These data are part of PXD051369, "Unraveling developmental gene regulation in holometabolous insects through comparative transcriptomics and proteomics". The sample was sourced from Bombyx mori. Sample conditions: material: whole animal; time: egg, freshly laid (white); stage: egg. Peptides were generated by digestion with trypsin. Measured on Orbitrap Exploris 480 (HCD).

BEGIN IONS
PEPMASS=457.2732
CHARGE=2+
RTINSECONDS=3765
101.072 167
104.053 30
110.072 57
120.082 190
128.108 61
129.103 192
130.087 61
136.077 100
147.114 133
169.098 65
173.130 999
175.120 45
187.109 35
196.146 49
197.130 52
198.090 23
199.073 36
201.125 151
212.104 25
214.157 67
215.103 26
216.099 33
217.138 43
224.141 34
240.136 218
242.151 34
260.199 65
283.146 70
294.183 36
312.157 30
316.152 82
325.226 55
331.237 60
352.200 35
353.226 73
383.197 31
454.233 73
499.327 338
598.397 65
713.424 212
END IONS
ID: TVDVPAALK [0.99]
Molecular formula: C41H72N10O13; Error: +4.2 ppm; Cleavages seen: 6 of 8; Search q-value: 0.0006; From protein: Prostaglandin reductase 1 (778466, Q1HPR4); Position in protein: 202-210; Species: Bombyx mori; Precursor neutral mass: 912.532 Da; Order not shown by the fragments: T1-V2, P5-A6
Ion assignments: 129.10 (y1-H2O+), 130.09 (y1-NH3+), 147.11 (y1+), 169.10 (internal PA), 173.13 (a2+), 187.11 (internal VD-CO), 197.13 (internal VP), 201.13 (b2+), 215.10 (internal VD), 240.14 (internal PAA), 260.20 (y2+), 312.16 (internal DVP), 316.15 (b3+), 331.24 (y3+), 383.20 (internal DVPA), 499.33 (y5+), 598.40 (y6+), 713.42 (y7+)